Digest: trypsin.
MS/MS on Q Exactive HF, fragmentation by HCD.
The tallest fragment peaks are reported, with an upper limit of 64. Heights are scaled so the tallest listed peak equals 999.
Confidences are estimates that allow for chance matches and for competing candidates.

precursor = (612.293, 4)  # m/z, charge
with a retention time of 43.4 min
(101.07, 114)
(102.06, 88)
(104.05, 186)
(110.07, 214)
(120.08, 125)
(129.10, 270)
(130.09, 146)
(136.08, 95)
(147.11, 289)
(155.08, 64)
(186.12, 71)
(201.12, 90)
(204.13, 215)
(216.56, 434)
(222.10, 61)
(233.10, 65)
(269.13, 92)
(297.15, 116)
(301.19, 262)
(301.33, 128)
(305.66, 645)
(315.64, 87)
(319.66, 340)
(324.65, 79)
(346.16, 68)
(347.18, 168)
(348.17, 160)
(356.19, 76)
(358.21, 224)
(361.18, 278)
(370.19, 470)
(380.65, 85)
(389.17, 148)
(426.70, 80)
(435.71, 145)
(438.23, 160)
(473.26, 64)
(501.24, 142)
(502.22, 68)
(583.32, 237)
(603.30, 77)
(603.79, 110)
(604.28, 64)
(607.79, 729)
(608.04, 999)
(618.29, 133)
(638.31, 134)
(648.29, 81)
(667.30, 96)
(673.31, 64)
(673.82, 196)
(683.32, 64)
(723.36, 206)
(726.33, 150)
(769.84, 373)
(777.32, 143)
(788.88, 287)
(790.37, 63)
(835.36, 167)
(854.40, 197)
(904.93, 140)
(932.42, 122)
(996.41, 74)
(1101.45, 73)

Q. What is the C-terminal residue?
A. Lysine, written K.

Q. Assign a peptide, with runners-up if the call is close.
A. RSAWHTMMVSQGRDGYPGAGPGK, 0.99

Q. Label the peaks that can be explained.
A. imm Q (101.07); imm M (104.05); imm H (110.07); y1-H2O (129.10); y1-NH3 (130.09); imm Y (136.08); y1 (147.11); internal-PG (155.08); y2-H2O (186.12); y2 (204.13); internal-TM (233.10); y3 (301.19); b5(2+) (319.66); y4 (358.21); b6-H2O(2+) (361.18); b6(2+) (370.19); b7-H2O(2+) (426.70); b7(2+) (435.71); y7 (583.32); parent-H2O(4+) (607.79); parent-NH3(4+) (608.04); b5 (638.31); b18(3+) (673.31); y14(2+) (673.82); y15(2+) (723.36); y16(2+) (788.88); y17(2+) (854.40); y18(2+) (904.93); b16(2+) (932.42)
Probable second peptide in the scan: AHHSSQEMSSEYREYADSFGK [z=4] - b3 (346.16); y4 (438.23); b6 (648.29); b7 (777.32)